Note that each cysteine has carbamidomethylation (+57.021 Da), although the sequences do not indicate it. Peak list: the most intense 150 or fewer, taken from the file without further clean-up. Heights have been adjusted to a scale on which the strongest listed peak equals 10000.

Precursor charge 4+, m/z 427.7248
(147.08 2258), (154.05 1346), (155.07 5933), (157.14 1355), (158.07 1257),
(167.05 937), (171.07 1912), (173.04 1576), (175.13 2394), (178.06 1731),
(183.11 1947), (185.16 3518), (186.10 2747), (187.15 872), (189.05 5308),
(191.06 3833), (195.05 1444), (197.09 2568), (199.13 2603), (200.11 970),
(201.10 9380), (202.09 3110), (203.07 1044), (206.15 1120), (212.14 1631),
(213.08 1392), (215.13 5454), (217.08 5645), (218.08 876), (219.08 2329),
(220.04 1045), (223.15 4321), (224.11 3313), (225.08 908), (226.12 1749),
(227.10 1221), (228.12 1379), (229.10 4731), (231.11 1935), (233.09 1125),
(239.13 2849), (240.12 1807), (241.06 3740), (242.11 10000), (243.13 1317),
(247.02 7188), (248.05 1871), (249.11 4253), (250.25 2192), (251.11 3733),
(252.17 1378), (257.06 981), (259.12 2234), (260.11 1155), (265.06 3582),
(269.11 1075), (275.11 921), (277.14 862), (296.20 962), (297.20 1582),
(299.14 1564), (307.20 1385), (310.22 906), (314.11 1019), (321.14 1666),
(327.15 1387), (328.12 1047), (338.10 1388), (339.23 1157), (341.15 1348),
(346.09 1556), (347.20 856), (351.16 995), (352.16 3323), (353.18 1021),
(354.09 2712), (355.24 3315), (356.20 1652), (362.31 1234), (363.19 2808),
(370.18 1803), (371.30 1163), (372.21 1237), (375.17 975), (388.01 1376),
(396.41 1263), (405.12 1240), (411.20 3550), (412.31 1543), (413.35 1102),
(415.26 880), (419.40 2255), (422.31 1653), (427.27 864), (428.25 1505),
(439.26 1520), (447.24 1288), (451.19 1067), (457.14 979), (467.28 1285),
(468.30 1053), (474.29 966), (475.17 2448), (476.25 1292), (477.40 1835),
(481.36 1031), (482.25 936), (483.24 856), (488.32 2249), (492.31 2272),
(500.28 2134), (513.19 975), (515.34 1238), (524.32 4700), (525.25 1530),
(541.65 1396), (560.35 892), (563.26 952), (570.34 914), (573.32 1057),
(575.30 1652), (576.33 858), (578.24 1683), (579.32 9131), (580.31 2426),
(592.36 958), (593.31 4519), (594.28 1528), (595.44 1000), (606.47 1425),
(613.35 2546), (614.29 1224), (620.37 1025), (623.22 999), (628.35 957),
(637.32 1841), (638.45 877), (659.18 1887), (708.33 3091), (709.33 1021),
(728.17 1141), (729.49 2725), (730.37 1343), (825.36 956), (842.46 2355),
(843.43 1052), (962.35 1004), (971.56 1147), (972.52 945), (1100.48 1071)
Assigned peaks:
y_1	155.07
a_2	201.10
b_2	229.10
y_2	242.11
y_3	355.24
y_4-H2O	474.29
y_4	492.31
y_5-H2O	575.30
y_5	593.31
y_5 13C	594.28
y_6	729.49
y_6 13C	730.37
y_7	842.46
y_7 13C	843.43
y_8	971.56
Leading candidate: VEYSEEELK[Label:13C(6)15N(2)]THISK[Label:13C(6)15N(2)] [firm]
Mods: a heavy SILAC label on K9 and a heavy SILAC label on K14
Chemical formula: C62[13C]12H118N14[15N]4O27
Monoisotopic mass: 1706.8698 Da
Precursor mass error: +0.2 ppm
Share of listed intensity explained: 18%
Precursor neutral mass: 1706.870 Da
Residues whose order the peaks leave open: V1-E2, Y3-E6

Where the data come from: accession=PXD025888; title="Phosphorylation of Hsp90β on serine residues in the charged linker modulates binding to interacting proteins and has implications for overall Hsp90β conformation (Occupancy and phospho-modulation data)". Material from Homo sapiens was analysed. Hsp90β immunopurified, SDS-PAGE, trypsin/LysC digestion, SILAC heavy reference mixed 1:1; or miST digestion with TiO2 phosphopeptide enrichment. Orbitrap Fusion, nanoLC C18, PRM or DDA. Mass spectrometer: Orbitrap Fusion. Fragment m/z values are accurate only to about 0.5.